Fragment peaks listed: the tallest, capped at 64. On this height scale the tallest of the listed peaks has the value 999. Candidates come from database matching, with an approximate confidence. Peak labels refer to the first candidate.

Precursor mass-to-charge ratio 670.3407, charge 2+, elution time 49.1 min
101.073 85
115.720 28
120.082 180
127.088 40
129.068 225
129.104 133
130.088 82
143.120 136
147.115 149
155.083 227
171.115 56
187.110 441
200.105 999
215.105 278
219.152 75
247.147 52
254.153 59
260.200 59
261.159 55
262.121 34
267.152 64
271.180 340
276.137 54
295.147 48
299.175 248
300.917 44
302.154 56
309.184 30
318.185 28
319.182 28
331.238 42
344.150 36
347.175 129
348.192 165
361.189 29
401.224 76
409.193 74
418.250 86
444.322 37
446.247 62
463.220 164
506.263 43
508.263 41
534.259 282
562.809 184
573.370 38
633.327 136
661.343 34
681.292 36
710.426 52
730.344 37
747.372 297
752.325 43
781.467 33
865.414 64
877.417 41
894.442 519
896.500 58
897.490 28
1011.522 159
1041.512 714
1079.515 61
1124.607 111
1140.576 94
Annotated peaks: y1 +K = 147.115, y2 +N = 261.159, y3 +S = 348.192, y4 +D = 463.220, y5 +A = 534.259, y6 +V = 633.327, y7 +N = 747.372, y8 +F = 894.442, y9 +F = 1041.512, y10 +V = 1140.576, b2 +GA = 129.068, b3 +A = 200.105, b4 +V = 299.175, b5 +F = 446.247, y1-18 = 129.104, y1-17 = 130.088, y7-17 = 730.344, y8-17 = 877.417, a2 = 101.073, a4 = 271.180, a5 = 418.250, p-18^2 = 661.343, int. AV-28 = 143.120, int. AV = 171.115, int. VF-28 = 219.152, int. VF = 247.147, int. FN = 262.121, int. FF-28 = 267.152, int. FF = 295.147, int. AVF = 318.185, int. FNV = 361.189, int. FFN = 409.193, int. VFFN = 508.263, imm F = 120.082
Peptide call: GAAVFFNVADSNK
ID confidence: fairly confident, 90%
Modified residues: none; Elemental formula: C60H90N16O19; Calculated mass: 1338.6568 Da; Matched intensity: 69%; Backbone bonds with an ion: 11 of 12; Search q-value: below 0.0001; Source protein: Leucine--tRNA ligase (leuS, A0AB35FZN8); Protein positions: 227-239; Measured neutral mass: 1338.667 Da; Stretches of unproven order: G1-A2
Apparently also in the isolation window: DVLDDAHELALK, 2+, precursor 669.86. Ions: b2 = 215.105, y2 = 260.200, y3 = 331.238, y4 = 444.322, y5 = 573.370, y6 = 710.426, y7 = 781.467, y9 = 1011.522, b10 = 1079.515, y10 = 1124.607

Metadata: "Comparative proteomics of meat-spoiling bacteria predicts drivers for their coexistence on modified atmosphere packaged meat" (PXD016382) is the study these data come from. Sample details: material: bacterial cells; medium: meat simulation medium; time: exponential growth phase. Proteolytic enzyme: trypsin. Instrument used: Q Exactive HF-X. Fragmentation used: HCD.